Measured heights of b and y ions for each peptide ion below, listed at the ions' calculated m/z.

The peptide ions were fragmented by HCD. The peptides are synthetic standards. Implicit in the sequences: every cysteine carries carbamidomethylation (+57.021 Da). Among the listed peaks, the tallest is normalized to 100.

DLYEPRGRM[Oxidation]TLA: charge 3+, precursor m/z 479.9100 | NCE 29
1) 203.139 ... 1 y2
2) 229.118 ... 8 b2
3) 392.182 ... 1 b3
4) 410.727 ... 1 y7²⁺
5) 459.253 ... 24 y8²⁺
6) 523.774 ... 11 y9²⁺
7) 605.306 ... 100 y10²⁺
8) 618.296 ... 1 b10²⁺
9) 661.848 ... 1 y11²⁺
10) 664.345 ... 1 y6
11) 674.838 ... 1 b11²⁺

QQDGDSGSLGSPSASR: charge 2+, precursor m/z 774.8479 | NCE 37
1) 175.119 ... 30 y1
2) 257.124 ... 26 b2
3) 517.273 ... 75 y5
4) 604.305 ... 24 y6
5) 661.326 ... 100 y7
6) 774.410 ... 75 y8
7) 861.442 ... 33 y9
8) 918.464 ... 68 y10
9) 1005.496 ... 70 y11
10) 1177.544 ... 41 y13
11) 1292.571 ... 51 y14

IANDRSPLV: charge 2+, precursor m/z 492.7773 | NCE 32
1) 118.086 ... 16 y1
2) 185.128 ... 30 b2
3) 231.170 ... 1 y2
4) 299.171 ... 1 b3
5) 328.223 ... 7 y3
6) 329.169 ... 7 b6²⁺
7) 377.696 ... 6 b7²⁺
8) 415.255 ... 2 y4
9) 434.238 ... 1 b8²⁺
10) 570.299 ... 6 b5
11) 571.356 ... 11 y5
12) 657.331 ... 28 b6
13) 686.383 ... 14 y6
14) 754.384 ... 18 b7
15) 800.426 ... 100 y7
16) 867.468 ... 27 b8
17) 871.463 ... 93 y8

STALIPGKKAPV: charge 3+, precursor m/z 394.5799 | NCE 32
1) 118.086 ... 5 y1
2) 189.087 ... 21 b2
3) 215.139 ... 32 y2
4) 260.124 ... 4 b3
5) 286.176 ... 22 y3
6) 300.197 ... 3 y6²⁺
7) 348.724 ... 100 y7²⁺
8) 373.208 ... 3 b4
9) 405.266 ... 10 y8²⁺
10) 414.271 ... 10 y4
11) 497.326 ... 5 y10²⁺
12) 542.366 ... 5 y5
13) 599.388 ... 13 y6
14) 696.440 ... 73 y7
15) 809.524 ... 4 y8

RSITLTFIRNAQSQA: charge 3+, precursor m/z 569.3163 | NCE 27
1) 218.114 ... 4 y2
2) 305.146 ... 6 y3
3) 336.706 ... 4 b6²⁺
4) 458.272 ... 3 b4
5) 544.832 ... 8 b9²⁺
6) 571.356 ... 12 b5
7) 601.854 ... 7 b10²⁺
8) 637.372 ... 30 b11²⁺
9) 672.404 ... 10 b6
10) 701.402 ... 100 b12²⁺
11) 744.918 ... 36 b13²⁺
12) 774.385 ... 4 y7
13) 808.947 ... 14 b14²⁺
14) 819.472 ... 7 b7

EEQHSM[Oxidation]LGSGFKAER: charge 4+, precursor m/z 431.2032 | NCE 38
1) 175.119 ... 43 y1
2) 252.150 ... 10 y4²⁺
3) 304.162 ... 16 y2
4) 325.685 ... 9 y5²⁺
5) 354.195 ... 15 y6²⁺
6) 375.199 ... 100 y3
7) 397.711 ... 20 y7²⁺
8) 426.222 ... 28 y8²⁺
9) 445.887 ... 1 y12³⁺
10) 482.764 ... 7 y9²⁺
11) 503.294 ... 64 y4
12) 611.242 ... 3 b5
13) 650.362 ... 14 y5
14) 707.383 ... 23 y6
15) 794.416 ... 12 y7
16) 851.437 ... 28 y8
17) 964.521 ... 7 y9

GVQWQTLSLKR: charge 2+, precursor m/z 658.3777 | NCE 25
1) 157.097 ... 26 b2
2) 175.119 ... 22 y1
3) 285.156 ... 74 b3
4) 303.214 ... 11 y2
5) 416.298 ... 8 y3
6) 423.264 ... 2 y7²⁺
7) 471.235 ... 17 b4
8) 503.330 ... 31 y4
9) 516.303 ... 33 y8²⁺
10) 571.322 ... 38 b10²⁺
11) 580.333 ... 100 y9²⁺
12) 599.294 ... 6 b5
13) 616.414 ... 22 y5
14) 629.867 ... 6 y10²⁺
15) 700.341 ... 6 b6
16) 717.462 ... 64 y6
17) 813.425 ... 4 b7
18) 845.520 ... 63 y7
19) 900.457 ... 3 b8
20) 1013.541 ... 2 b9
21) 1031.600 ... 79 y8
22) 1159.658 ... 12 y9